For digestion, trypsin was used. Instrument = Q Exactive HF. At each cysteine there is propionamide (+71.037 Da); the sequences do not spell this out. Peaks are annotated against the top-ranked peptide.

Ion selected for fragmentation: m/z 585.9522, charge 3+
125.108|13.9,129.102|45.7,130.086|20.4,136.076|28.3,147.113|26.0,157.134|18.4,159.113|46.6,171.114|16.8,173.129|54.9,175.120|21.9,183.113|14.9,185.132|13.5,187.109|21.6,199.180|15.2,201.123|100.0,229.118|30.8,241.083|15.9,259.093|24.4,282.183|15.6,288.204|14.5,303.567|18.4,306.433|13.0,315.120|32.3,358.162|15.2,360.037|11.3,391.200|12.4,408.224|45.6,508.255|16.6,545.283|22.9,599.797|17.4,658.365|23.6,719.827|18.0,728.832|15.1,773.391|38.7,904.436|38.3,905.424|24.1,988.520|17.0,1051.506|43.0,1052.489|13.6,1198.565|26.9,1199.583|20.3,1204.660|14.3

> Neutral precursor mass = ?
M = (m/z − 1.00728) × 3 = 1754.835 Da.

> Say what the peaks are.
  129.102 y1-H2O
  130.086 y1-NH3
  147.113 y1
  159.113 internal SV-CO
  173.129 a2
  183.113 b2-H2O
  187.109 internal SV
  201.123 b2
  229.118 internal VE
  241.083 internal EE-H2O
  259.093 internal EE
  282.183 b3-H2O
  358.162 internal VEE
  391.200 y3-NH3
  408.224 y3
  545.283 y4
  599.797 y9^2+
  658.365 y5
  719.827 y11-H2O^2+
  728.832 y11^2+
  773.391 y6
  904.436 y7
  1051.506 y8
  1198.565 y9

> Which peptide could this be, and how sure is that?
LSVEEFFMDLHNFK, almost certain

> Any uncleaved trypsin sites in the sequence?
Missed cleavages: none.

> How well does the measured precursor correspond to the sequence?
Since the calculated m/z is 585.9519, the error works out to +0.6 ppm.

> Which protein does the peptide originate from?
DIAPH1 protein (A0ABI0P1R2), residues 24 to 37.